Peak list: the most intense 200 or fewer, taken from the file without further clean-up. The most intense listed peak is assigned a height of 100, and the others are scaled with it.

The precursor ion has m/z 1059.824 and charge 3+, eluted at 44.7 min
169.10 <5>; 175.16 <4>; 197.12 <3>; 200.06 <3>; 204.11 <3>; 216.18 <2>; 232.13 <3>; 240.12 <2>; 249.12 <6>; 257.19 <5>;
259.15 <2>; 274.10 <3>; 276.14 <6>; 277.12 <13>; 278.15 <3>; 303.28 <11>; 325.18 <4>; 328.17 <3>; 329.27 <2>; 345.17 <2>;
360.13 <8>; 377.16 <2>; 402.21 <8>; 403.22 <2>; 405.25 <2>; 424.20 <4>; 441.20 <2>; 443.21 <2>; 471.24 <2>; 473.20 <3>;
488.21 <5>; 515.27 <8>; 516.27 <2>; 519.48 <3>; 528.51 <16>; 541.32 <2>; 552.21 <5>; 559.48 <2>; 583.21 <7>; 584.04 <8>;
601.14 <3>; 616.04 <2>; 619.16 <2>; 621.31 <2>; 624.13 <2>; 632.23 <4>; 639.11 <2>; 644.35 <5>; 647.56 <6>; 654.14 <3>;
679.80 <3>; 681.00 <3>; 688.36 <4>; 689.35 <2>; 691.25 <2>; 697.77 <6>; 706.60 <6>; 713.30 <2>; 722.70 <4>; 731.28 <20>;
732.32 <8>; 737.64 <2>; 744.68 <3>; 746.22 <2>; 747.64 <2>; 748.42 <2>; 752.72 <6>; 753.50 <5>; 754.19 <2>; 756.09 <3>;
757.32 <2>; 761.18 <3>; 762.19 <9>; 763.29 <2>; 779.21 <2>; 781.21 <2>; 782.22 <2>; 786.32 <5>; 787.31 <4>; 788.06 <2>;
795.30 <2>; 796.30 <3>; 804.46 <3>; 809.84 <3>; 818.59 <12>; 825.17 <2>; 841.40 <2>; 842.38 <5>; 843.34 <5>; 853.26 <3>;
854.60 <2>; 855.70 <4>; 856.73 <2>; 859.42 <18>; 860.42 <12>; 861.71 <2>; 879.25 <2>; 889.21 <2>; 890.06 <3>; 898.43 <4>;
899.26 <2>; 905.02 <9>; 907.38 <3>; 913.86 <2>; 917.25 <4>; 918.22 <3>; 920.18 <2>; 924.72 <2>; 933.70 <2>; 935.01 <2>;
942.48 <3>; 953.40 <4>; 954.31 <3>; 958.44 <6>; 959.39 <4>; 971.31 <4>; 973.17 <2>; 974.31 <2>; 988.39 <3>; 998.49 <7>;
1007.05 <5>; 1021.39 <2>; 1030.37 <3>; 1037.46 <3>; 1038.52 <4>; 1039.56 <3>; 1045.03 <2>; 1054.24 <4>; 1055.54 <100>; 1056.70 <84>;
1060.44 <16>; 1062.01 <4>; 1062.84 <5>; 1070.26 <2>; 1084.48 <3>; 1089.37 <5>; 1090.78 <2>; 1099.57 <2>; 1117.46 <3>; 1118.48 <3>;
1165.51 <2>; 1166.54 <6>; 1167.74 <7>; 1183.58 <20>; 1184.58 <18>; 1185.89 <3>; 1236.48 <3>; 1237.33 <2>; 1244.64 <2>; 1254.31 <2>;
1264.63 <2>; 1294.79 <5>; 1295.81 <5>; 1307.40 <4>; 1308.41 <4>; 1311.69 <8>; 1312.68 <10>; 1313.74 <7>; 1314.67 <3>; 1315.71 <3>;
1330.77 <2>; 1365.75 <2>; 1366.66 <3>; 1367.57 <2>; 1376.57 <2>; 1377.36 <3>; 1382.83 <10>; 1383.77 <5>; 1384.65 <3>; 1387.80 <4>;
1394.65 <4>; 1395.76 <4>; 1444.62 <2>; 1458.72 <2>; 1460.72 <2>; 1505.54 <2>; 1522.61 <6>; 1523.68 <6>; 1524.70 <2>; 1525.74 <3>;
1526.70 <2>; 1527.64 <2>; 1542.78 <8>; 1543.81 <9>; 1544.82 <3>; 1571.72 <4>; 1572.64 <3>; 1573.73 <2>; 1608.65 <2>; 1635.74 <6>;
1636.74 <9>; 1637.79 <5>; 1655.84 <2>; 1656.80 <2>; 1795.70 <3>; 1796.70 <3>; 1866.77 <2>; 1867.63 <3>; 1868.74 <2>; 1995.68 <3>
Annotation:
- y9, 1055.54
- y9 M+1, 1056.70
- y10, 1183.58
- y6, 731.28
- y7, 859.42
- y10 M+1, 1184.58
- y9^2, 528.51
- b2, 277.12
- b14^2, 818.59
- y7 M+1, 860.42
- y2, 303.28
- y12, 1382.83
- b13^2, 762.19
- y13 M+1, 1543.81
- y11, 1311.69
- y6 M+1, 732.32
- y4, 515.27
- y13, 1542.78
- y3, 402.21
- y10-NH3, 1166.54
- b13, 1522.61
- b14, 1635.74
- y8, 958.44
- b13 M+1, 1523.68
- a2, 249.12
- y7-NH3, 842.38
- y12 M+1, 1383.77
- b4, 552.21
- b9, 1089.37
- b6, 786.32
- y5, 644.35
- y9-NH3, 1038.52
- y8 M+1, 959.39
- y1, 175.16
- b11, 1307.40
- b11 M+1, 1308.41
- b3, 424.20
- b5-NH3, 632.23
- b10, 1236.48
- b15 M+1, 1796.70
- y9-NH3 M+1, 1039.56
- b15, 1795.70
- b10 M+1, 1237.33
- y4 M+1, 516.27
- y14 M+1, 1656.80
- y7-H2O, 841.40
- y14, 1655.84
- b16, 1866.77
- y3 M+1, 403.22
Ranked matches: {"FEFQPHMGDM(+15.99)ASQLC(+57.02)AQQPVQSELVQR": "confident"}
Modified residues: oxidation on M10 and carbamidomethylation on C15
Molecular formula: C135H209N39O44S3
Theoretical neutral mass: 3176.4478 Da
Explained intensity: 51%
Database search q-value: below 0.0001
Measured neutral mass: 3176.450 Da

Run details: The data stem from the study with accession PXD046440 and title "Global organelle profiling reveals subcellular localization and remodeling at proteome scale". The study's record names Homo sapiens and Human coronavirus OC43. Experimental condition: strain: HEK293; material: cells. Digestion: trypsin. Run on Orbitrap Fusion Lumos, fragmented with HCD. Low-resolution MS/MS; allow 0.5 m/z on fragment masses.